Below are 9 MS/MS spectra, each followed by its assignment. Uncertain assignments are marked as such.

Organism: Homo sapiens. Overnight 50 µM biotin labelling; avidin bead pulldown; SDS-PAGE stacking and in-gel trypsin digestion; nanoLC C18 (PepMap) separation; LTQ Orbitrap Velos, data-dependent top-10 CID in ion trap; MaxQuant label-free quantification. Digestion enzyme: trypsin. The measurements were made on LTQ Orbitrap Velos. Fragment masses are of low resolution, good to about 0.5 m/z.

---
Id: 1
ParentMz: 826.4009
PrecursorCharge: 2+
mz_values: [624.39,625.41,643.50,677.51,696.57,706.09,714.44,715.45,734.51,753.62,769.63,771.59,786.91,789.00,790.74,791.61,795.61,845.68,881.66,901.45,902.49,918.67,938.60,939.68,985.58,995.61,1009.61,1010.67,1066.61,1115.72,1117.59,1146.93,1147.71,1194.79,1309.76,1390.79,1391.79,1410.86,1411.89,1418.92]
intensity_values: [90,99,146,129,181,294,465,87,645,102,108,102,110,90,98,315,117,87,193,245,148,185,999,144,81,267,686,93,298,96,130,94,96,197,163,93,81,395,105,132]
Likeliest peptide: [+57.0215]-AITDGQAGFGNDTLSK
Assignment confidence: 0.60
Other possibilities: other (confidence 0.40)
Peak assignments:
m/z 625.41: b6-H2O
m/z 643.50: b6
m/z 677.51: y6
m/z 696.57: b7-H2O
m/z 706.09: y14++
m/z 714.44: b7
m/z 715.45: b7 isotope
m/z 734.51: y7
m/z 753.62: b8-H2O or y15-H2O++
m/z 771.59: b8
m/z 881.66: y8
m/z 918.67: b9
m/z 938.60: y9
m/z 939.68: y9 isotope
m/z 1009.61: y10
m/z 1010.67: y10 isotope
m/z 1194.79: y12
m/z 1309.76: y13
m/z 1390.79: a14
m/z 1410.86: y14
m/z 1411.89: y14 isotope
m/z 1418.92: b14

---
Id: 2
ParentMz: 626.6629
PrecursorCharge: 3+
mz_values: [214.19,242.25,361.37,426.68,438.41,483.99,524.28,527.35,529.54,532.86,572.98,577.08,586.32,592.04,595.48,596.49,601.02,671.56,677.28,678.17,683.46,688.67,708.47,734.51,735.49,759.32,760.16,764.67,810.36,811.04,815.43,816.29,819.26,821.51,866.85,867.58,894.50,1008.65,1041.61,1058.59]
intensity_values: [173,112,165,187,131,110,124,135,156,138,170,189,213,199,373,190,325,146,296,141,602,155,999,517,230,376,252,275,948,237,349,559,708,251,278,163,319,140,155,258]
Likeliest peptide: [+57.0215]-AITIANQTNC[+57.0215]PLYITK
Assignment confidence: 0.35
Other possibilities: other (confidence 0.65)
Peak assignments:
m/z 214.19: a2
m/z 242.25: b2
m/z 361.37: y3
m/z 438.41: b4-H2O
m/z 483.99: b9-H2O++
m/z 524.28: y4
m/z 527.35: b5
m/z 572.98: b10++
m/z 734.51: y6
m/z 735.49: y6 isotope
m/z 759.32: b13++
m/z 816.29: b14++
m/z 819.26: y14++
m/z 894.50: y7
m/z 1008.65: y8

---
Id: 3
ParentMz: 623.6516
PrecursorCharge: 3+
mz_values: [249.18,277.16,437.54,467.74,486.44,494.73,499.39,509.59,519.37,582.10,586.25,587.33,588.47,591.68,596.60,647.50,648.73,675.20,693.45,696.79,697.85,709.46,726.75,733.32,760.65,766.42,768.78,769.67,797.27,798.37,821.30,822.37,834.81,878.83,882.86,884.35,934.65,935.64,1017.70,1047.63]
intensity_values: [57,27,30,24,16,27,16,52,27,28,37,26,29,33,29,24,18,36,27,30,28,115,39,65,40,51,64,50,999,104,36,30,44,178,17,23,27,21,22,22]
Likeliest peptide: IYGADD[+57.0215]IELLPEAQHK
Assignment confidence: 0.30
Other possibilities: IYGADDIE[+57.0215]LLPEAQHK (confidence 0.30); IYGAD[+57.0215]DIELLPEAQHK (confidence 0.15); other (confidence 0.25)
The site of the modification is ambiguous.
Peak assignments for the leading candidate:
m/z 249.18: a2
m/z 277.16: b2
m/z 467.74: b8++
m/z 709.46: y6
m/z 797.27: y14++
m/z 878.83: y15++

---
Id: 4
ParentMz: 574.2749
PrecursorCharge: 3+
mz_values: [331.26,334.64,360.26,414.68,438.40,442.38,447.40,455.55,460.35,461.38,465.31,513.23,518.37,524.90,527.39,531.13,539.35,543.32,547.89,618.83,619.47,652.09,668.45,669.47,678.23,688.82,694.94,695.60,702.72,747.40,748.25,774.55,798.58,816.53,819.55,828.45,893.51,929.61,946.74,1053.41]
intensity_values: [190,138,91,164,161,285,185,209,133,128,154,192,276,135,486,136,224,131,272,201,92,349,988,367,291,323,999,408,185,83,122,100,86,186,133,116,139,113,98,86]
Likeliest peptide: [+42.0106]-EHGVGGVSQC[+57.0215]PEPGLR
Assignment confidence: 0.30
Other possibilities: other (confidence 0.70)
Peak assignments:
m/z 438.40: b9-H2O++
m/z 442.38: y4
m/z 447.40: b9++
m/z 465.31: b4
m/z 518.37: b10-H2O++
m/z 527.39: b10++
m/z 668.45: y6
m/z 669.47: y6 isotope
m/z 688.82: b13++
m/z 747.40: b8-H2O
m/z 828.45: y7
m/z 893.51: b9
m/z 1053.41: b10

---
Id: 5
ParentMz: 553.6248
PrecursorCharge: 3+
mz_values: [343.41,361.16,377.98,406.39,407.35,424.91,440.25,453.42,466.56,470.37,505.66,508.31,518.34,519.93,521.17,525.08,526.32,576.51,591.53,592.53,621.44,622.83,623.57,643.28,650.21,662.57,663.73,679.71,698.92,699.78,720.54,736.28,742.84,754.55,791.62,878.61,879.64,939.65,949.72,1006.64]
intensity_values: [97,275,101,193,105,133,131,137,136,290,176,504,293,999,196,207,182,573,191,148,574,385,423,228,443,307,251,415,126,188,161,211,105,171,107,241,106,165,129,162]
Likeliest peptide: [+57.0215]-RPSENLGQVLFGER
Assignment confidence: 0.45
Other possibilities: RPSE[+57.0215]NLGQVLFGER (confidence 0.25); other (confidence 0.30)
The site of the modification is ambiguous.
Peak assignments for the leading candidate:
m/z 361.16: y3
m/z 377.98: b6++
m/z 406.39: b7++
m/z 424.91: y7++
m/z 453.42: y8++
m/z 470.37: b8++
m/z 508.31: y4
m/z 519.93: b9++
m/z 576.51: b10++
m/z 621.44: y5
m/z 650.21: b11++
m/z 720.54: y6
m/z 742.84: b13++
m/z 754.55: b6
m/z 939.65: b8

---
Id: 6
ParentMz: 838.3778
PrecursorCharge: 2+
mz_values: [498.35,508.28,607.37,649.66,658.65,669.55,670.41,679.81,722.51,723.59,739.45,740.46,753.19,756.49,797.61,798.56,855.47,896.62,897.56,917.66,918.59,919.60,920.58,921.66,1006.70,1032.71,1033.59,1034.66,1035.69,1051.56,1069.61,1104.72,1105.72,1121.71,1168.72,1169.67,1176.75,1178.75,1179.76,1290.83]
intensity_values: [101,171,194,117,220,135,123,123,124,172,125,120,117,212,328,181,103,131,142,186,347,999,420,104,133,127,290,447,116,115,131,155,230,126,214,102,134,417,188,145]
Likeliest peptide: [+27.9949]-FNAHGDANTIVC[+57.0215]NSK
Assignment confidence: 0.75
Other possibilities: other (confidence 0.25)
Peak assignments:
m/z 498.35: b4
m/z 508.28: y4
m/z 607.37: y5
m/z 658.65: y12++
m/z 855.47: b8
m/z 917.66: y8-H2O
m/z 918.59: y8-NH3
m/z 1006.70: y9
m/z 1051.56: b10-H2O
m/z 1069.61: b10
m/z 1104.72: y10-NH3
m/z 1121.71: y10
m/z 1168.72: b11
m/z 1169.67: b11 isotope
m/z 1178.75: y11
m/z 1179.76: y11 isotope

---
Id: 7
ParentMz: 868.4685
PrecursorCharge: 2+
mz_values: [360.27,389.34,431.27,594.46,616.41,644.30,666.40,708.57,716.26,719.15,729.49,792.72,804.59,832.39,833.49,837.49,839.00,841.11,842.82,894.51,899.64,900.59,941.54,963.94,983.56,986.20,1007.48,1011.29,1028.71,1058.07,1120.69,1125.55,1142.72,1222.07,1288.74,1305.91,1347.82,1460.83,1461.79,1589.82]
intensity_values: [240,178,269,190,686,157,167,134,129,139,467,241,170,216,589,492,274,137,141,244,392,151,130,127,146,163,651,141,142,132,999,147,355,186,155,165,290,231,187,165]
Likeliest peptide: [+27.9949]-LFAAYNEGIINLLEK
Assignment confidence: 0.90
Mods: formylation on the N-terminus
Calculated monoisotopic mass: 1734.9192 Da
Source protein: Phosphatidylinositol-binding clathrin assembly protein (PICALM, Q13492)
Protein's organism: Homo sapiens
Peak assignments:
m/z 360.27: b3
m/z 389.34: y3
m/z 431.27: b4
m/z 594.46: b5
m/z 616.41: y5
m/z 708.57: b6
m/z 729.49: y6
m/z 837.49: b7
m/z 894.51: b8
m/z 899.64: y8
m/z 900.59: y8 isotope
m/z 1007.48: b9
m/z 1028.71: y9
m/z 1120.69: b10
m/z 1142.72: y10
m/z 1288.74: y11-NH3
m/z 1305.91: y11
m/z 1347.82: b12
m/z 1460.83: b13
m/z 1461.79: b13 isotope
m/z 1589.82: b14

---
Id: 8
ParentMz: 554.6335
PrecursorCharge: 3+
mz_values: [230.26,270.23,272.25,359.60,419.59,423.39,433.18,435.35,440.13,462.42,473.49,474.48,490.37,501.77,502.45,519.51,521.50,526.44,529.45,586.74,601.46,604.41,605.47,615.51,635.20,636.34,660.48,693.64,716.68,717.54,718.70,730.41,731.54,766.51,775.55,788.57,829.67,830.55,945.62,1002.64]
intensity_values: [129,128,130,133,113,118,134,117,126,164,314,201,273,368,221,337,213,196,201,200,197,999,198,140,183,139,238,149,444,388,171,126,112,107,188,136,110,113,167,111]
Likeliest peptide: TKPYIQVD[+57.0215]IGGGQTK
Assignment confidence: 0.45
Other possibilities: other (confidence 0.55)
Peak assignments:
m/z 230.26: b2
m/z 433.18: y4
m/z 490.37: y5 or b4
m/z 501.77: b8++
m/z 529.45: y6-H2O
m/z 586.74: y11++ or b10++
m/z 615.51: b11++
m/z 660.48: y7
m/z 716.68: y13++
m/z 830.55: b7
m/z 1002.64: b8

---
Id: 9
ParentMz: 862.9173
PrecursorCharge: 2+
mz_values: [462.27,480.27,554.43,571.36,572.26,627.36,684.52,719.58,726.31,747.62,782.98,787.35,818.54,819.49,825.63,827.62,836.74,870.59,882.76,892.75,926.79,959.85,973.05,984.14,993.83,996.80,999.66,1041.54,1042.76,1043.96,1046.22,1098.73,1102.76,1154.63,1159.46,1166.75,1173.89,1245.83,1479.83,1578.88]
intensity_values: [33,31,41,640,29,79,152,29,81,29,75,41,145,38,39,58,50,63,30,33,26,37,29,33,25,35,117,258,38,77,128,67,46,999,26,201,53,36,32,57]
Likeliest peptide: [+27.9949]-NSSYFVEWIPNNVK
Assignment confidence: 0.85
Other possibilities: other (confidence 0.15)
Mods: formylation on the N-terminus
Calculated monoisotopic mass: 1723.8206 Da
Peak assignments:
m/z 462.27: b4-H2O
m/z 480.27: b4
m/z 554.43: y5-NH3
m/z 571.36: y5
m/z 572.26: y5 isotope
m/z 627.36: b5
m/z 684.52: y6
m/z 726.31: b6
m/z 782.98: y13-H2O++
m/z 870.59: y7
m/z 999.66: y8
m/z 1041.54: b8
m/z 1098.73: y9
m/z 1154.63: b9
m/z 1245.83: y10
m/z 1479.83: b12
m/z 1578.88: b13